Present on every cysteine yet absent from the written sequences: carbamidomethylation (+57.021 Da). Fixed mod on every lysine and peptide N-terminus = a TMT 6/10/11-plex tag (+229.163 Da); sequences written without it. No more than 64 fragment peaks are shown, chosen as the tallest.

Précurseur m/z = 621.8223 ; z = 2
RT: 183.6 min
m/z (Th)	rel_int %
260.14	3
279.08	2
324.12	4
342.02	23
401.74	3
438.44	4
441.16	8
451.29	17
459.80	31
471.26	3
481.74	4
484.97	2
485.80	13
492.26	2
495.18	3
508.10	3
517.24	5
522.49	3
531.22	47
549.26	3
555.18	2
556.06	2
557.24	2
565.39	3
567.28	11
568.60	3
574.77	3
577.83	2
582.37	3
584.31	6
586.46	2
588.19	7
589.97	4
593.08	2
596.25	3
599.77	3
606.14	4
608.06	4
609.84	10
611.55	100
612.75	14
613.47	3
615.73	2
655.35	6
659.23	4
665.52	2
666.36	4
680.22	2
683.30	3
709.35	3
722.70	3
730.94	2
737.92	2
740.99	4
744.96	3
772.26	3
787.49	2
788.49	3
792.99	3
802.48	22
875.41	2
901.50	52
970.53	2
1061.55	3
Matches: {"LQLAM[Oxidation]VCY": "confident"}
Calculated mass: 1241.6351 Da; Mass error: -4.1 ppm; Intensity explained: 30%; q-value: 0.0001; Observed mass: 1241.630 Da; Cleavage: one end was not made by the enzyme; Residues the ladder does not order: L1-Q2
Annotated peaks: y_2-H2O (324.12), y_2 (342.02), y_3 (441.16), b_2 (471.26), b_3-NH3 (567.28), b_3 (584.31), y_4 (588.19), b_4 (655.35), y_5 (659.23), y_6 (772.26), b_5 (802.48), b_6 (901.50), b_7 (1061.55)

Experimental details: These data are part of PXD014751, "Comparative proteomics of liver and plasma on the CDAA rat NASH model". Biological source: Rattus norvegicus. Conditions of this sample: strain: Han Wistar (RjHan:WI); time: 12 weeks on diet; diet: CDAA and CSAA animals mixed in one TMT plex. enzyme=trypsin. Note that the data were acquired on Orbitrap Fusion Lumos with CID fragmentation. Expect fragment mass errors of up to 0.5 m/z.